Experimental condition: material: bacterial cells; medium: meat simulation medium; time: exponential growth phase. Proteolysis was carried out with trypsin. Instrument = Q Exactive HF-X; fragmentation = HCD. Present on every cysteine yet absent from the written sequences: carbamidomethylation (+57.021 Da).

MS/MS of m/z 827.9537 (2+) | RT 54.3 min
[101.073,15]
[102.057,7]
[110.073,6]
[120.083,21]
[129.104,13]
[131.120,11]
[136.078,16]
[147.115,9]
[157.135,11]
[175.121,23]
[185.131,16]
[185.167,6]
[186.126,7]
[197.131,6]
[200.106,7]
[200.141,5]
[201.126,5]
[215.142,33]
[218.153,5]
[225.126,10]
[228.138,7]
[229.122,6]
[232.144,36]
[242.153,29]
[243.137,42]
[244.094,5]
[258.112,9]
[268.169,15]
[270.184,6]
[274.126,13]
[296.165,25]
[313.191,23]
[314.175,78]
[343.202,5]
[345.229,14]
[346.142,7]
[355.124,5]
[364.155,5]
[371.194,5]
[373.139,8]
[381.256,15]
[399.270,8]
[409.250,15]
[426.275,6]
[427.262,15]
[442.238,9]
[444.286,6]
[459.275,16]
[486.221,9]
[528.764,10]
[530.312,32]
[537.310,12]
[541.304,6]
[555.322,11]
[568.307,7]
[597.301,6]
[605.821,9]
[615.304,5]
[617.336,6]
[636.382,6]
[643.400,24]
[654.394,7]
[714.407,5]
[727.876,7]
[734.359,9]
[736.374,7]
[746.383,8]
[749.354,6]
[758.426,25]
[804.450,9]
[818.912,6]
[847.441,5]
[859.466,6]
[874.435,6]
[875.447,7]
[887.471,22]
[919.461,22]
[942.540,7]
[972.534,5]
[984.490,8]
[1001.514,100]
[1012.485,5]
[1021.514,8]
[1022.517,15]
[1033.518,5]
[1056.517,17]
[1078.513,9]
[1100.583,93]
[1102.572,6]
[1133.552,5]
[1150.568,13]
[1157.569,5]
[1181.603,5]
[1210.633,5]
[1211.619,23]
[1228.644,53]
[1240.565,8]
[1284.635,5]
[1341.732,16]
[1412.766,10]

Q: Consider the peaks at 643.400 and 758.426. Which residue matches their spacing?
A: gap=115.026; residue=aspartate (D); residue mass=115.027

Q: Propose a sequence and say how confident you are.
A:
- ELALQVNEDIANIGR, probability 99%

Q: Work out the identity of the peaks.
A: y1 = 175.121 | y2 = 232.144 | y3 = 345.229 | y4 = 459.275 | y5 = 530.312 | y6 = 643.400 | y7 = 758.426 | y8 = 887.471 | y9 = 1001.514 | y10 = 1100.583 | y11 = 1228.644 | y12 = 1341.732 | y13 = 1412.766 | b2 = 243.137 | b3 = 314.175 | b4 = 427.262 | b5 = 555.322 | b6 = 654.394 | y9-NH3 = 984.490 | y11-H2O = 1210.633 | y11-NH3 = 1211.619 | y11-H2O++ = 605.821 | b2-H2O = 225.126 | b3-H2O = 296.165 | b4-H2O = 409.250 | b5-H2O = 537.310 | b6-H2O = 636.382 | a1 = 102.057 | a2 = 215.142 | internal-LA-CO = 157.135 | internal-LA = 185.131 | internal-QV-CO = 200.141 | internal-DI-CO = 201.126 | internal-QV = 228.138 | internal-DI = 229.122 | internal-LQ = 242.153 | internal-NE = 244.094 | internal-ALQ = 313.191 | internal-LALQ = 426.275 | Q immonium = 101.073